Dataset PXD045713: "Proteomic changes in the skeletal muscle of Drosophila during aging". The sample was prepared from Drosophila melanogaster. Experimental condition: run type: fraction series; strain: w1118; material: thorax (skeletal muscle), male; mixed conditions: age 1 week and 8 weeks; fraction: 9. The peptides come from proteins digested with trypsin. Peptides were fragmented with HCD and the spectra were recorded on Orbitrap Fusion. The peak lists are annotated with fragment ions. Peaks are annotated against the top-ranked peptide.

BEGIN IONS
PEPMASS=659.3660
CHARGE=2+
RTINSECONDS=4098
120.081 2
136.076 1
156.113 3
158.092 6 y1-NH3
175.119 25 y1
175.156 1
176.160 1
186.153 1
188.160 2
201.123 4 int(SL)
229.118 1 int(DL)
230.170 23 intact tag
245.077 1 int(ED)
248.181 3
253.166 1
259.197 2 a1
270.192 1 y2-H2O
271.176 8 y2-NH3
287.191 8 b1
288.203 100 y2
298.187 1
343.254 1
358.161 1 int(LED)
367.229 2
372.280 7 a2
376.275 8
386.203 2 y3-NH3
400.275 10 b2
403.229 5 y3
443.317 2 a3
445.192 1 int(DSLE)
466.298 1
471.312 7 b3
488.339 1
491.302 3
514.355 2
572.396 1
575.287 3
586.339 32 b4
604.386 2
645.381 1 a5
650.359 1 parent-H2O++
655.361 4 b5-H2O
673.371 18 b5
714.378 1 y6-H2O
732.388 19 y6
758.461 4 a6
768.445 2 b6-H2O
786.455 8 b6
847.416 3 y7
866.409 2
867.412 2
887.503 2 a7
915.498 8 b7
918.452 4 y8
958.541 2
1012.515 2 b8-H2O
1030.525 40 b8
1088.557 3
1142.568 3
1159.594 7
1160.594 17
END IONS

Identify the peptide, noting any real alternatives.
* (+229.16)-GLADSLEDLR | 0.99

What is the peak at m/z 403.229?
m/z 403.229, ion y3, the last 3 residues (DLR), charge 1+.

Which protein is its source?
LD34147p (Dmel\CG5080, Q7K3E2), residues 504 to 513.